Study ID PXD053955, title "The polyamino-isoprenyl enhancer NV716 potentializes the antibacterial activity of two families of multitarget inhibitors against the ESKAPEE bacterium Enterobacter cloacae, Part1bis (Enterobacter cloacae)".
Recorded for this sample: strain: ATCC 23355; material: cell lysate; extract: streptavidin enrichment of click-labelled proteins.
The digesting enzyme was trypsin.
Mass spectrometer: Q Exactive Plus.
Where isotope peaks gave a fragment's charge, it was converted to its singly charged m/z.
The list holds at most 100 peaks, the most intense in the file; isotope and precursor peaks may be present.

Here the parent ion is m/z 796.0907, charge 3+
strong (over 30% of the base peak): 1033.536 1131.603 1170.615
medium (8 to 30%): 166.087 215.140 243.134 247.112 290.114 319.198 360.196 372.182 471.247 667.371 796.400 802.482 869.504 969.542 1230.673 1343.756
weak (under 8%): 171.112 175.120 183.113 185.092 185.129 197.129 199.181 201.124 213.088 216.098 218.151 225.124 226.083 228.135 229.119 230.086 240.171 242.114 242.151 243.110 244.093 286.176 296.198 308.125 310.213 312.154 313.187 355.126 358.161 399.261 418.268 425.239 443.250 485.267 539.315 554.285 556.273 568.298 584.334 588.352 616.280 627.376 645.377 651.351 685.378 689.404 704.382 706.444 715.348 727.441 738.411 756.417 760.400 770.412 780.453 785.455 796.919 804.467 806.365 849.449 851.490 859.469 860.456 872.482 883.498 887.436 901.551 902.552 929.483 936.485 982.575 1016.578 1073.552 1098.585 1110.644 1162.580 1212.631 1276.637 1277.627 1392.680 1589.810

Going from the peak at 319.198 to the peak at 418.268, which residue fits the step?
For a gap of 99.070, the match is valine (V), with residue mass 99.068.

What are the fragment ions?
218.151 y2 +AK; 319.198 y3 +T; 418.268 y4 +V; 849.449 y8; 936.485 y9 +S; 1033.536 y10 +P; 1162.580 y11 +E; 1276.637 y12 +N; 243.134 b2 +IE; 372.182 b3 +E; 471.247 b4 +V; 584.334 b5 +L; 685.378 b6 +T; 869.504 b8 +LA; 982.575 b9 +L; 1110.644 b10 +Q; 201.124 y2-NH3; 627.376 y6-H2O; 785.455 y8-CH4SO; 872.482 y9-CH4SO; 969.542 y10-CH4SO; 1098.585 y11-CH4SO; 1212.631 y12-CH4SO; 225.124 b2-H2O; 667.371 b6-H2O; 780.453 b7-H2O; 851.490 b8-H2O; 215.140 a2; 443.250 a4; 242.114 int. PSG; 286.176 int. TLA; 313.187 int. ALQ; 358.161 int. EEV; 399.261 int. LTLA; 616.280 int. PSGM(ox)QV

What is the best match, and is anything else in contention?
IEEVLTLALQNEPSGM(ox)QVVTAK
Confidence in the match: secure, 99%

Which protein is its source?
Lon protease (lon, A0A7H8UKE8), residues 763 to 784.